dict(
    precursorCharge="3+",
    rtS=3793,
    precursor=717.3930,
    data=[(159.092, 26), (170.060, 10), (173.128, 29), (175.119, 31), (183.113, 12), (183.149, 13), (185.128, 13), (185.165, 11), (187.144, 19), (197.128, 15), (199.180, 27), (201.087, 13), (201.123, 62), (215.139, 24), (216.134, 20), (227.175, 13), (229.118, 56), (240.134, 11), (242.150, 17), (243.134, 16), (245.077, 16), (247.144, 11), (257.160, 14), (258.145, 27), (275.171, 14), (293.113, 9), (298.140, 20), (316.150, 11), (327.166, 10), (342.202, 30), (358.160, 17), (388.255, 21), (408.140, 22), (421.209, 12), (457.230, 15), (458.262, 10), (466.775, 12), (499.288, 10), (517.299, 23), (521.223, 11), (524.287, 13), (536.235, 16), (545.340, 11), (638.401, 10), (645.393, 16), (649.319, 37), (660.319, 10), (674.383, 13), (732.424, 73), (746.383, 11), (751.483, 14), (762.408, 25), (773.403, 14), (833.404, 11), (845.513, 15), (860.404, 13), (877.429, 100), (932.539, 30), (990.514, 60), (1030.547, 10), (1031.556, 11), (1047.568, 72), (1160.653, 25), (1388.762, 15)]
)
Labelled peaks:
275.171,y2
388.255,y3
517.299,y4
645.393,y5
732.424,y6
845.513,y7
932.539,y8
466.775,y8²⁺
1047.568,y9
524.287,y9²⁺
1160.653,y10
1388.762,y12
421.209,b3
536.235,b4
649.319,b5
762.408,b6
877.429,b7
990.514,b8
257.160,y2-H2O
258.145,y2-NH3
499.288,y4-H2O
458.262,y8-NH3²⁺
1030.547,y9-NH3
860.404,b7-NH3
173.128,internal SI-CO
183.113,internal SI-H2O
199.180,internal LI-CO
201.123,internal SI
215.139,internal EL-CO
216.134,internal SK
227.175,internal LI
229.118,internal DL
242.150,internal LQ
243.134,internal EL
245.077,internal ED
293.113,internal YE
298.140,internal IDS-H2O
316.150,internal IDS
342.202,internal DLI
358.160,internal EDL
408.140,internal YED
457.230,internal DLID
521.223,internal YEDL
1031.556,y9-NH3+i
Potential peptides: {"KYEDLIDIIDSISKELQK": 0.99}
PTMs: none; Formula: C96H160N22O33; Calculated mass: 2149.1518 Da; Error: +2.5 ppm; Matched intensity: 80%; Cleavages seen: 14 of 17; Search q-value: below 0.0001; Taxon: Aliivibrio salmonicida; Neutral mass: 2149.157 Da

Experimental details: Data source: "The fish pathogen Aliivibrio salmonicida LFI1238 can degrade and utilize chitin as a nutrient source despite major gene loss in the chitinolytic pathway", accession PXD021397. Origin (species): Aliivibrio salmonicida LFI1238. The digesting enzyme was trypsin. Fragment spectra were generated by HCD and measured on Q Exactive.